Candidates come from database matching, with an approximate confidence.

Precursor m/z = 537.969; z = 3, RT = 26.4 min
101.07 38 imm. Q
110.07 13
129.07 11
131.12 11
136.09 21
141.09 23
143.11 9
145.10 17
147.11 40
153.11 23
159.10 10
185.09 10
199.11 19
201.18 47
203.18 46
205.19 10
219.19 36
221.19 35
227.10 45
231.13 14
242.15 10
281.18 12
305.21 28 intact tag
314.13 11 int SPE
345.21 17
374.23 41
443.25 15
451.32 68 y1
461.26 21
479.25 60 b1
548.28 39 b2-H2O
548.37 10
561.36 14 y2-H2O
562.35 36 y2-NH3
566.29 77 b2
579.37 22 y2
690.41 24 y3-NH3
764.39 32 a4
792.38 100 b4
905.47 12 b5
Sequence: [+304.2054]-C[+71.0371]SPELQQK[+304.2054] (0.90)
Modified residues: an iTRAQ 8-plex tag on the N-terminus, propionamide on C1 and an iTRAQ 8-plex tag on K8
Elemental formula: C55[13C]14H118N18[15N]2O21S
Share of listed intensity explained: 50%
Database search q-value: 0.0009
Neutral mass: 1610.885 Da
Residues the ladder does not order: P3-E4

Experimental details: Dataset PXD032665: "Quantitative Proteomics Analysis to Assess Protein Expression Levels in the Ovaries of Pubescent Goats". The sample is from Capra hircus. Sample conditions: strain: Anhui white goat; material: ovary; itraq mix: prepubertal and pubertal ovaries. The digesting enzyme was trypsin. The instrument in this experiment was Q Exactive HF.